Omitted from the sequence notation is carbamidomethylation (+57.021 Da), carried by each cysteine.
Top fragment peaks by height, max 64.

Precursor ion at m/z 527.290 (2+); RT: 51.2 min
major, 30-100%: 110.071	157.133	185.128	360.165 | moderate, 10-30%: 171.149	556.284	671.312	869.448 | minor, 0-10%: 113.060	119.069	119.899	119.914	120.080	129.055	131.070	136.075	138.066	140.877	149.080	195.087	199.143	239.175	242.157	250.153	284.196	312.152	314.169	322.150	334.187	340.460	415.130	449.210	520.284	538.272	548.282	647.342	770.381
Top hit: AIVVDPVHGF (confidence 99%)
Modified residues: none; Elemental formula: C50H76N12O13; Share of listed intensity explained: 83%; Cleavages seen: 5 of 9; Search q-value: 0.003; Neutral mass: 1052.565 Da; Peptide ends: one end was not made by the enzyme
Fragment matches: immonium H at 110.07, immonium F at 120.08, a2 at 157.13, internal VV-CO at 171.15, b2 at 185.13, internal HG at 195.09, internal VV at 199.14, b3 at 284.20, internal VDP at 312.15, internal VVD at 314.17, internal PVH at 334.19, y3 at 360.17, internal DPVH at 449.21, y5 at 556.28, y6 at 671.31, y7 at 770.38, y8 at 869.45

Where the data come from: Organism(s): Homo sapiens. Cleavage enzyme: trypsin. Note that the data were acquired on Q Exactive with HCD fragmentation.